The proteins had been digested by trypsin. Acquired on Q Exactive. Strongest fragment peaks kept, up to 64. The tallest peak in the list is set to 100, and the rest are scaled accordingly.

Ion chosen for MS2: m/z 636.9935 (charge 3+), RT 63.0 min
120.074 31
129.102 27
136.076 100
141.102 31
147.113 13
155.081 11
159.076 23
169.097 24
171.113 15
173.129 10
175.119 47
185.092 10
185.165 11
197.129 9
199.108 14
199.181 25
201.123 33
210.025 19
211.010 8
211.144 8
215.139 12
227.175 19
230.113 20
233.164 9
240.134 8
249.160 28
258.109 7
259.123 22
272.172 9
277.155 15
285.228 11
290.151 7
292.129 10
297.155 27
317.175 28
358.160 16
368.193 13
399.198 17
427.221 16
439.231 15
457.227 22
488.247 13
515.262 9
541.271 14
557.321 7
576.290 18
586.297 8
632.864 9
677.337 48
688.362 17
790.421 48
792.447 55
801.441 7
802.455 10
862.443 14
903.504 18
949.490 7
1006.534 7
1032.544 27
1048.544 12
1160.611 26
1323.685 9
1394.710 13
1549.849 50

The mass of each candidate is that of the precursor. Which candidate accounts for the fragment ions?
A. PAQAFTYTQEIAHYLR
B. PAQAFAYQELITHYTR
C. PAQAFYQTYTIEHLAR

B
Matching b and y ions: 6 for A, 14 for B and 6 for C.

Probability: 0.99
Peaks accounted for: {"immonium Y": 136.076, "y6": 790.421, "y5": 677.337, "y1": 175.119, "a2": 141.102, "b3": 297.155, "y8": 1032.544, "y9": 1160.611, "b2": 169.097, "y7": 903.504, "y4": 576.290, "y3": 439.231, "b4": 368.193, "y11": 1394.710, "b5": 515.262, "b6": 586.297, "int AFA": 290.151}